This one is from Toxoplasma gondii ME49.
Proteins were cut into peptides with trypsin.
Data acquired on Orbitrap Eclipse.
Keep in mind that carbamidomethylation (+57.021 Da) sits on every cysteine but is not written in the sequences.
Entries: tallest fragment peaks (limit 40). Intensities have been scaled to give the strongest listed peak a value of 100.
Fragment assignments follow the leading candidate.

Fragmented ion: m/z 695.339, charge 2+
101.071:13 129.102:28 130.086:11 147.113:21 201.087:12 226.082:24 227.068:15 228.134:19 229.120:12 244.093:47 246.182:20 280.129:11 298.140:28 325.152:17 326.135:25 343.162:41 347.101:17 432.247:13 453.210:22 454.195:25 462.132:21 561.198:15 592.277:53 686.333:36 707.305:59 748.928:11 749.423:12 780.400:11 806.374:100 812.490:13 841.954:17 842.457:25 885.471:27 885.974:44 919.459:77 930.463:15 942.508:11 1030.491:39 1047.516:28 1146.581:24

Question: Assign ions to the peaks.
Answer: 147.11 is y1 +K; 246.18 is y2 +V; 432.25 is y4 +GE; 592.28 is y5 +C; 707.31 is y6 +D; 806.37 is y7 +V; 919.46 is y8 +I; 1047.52 is y9 +Q; 1146.58 is y10 +V; 244.09 is b2 +QD; 343.16 is b3 +V; 129.10 is y1-H2O; 130.09 is y1-NH3; 1030.49 is y9-NH3; 226.08 is b2-H2O; 227.07 is b2-NH3; 325.15 is b3-H2O; 326.14 is b3-NH3; 453.21 is b4-H2O; 454.20 is b4-NH3; 101.07 is a1; 686.33 is precursor-H2O++; 228.13 is int VQ; 229.12 is int EV; 347.10 is int CGE; 462.13 is int DCGE

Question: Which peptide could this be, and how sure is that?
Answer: QDVQIVDCGEVK
Chance of being right: 0.99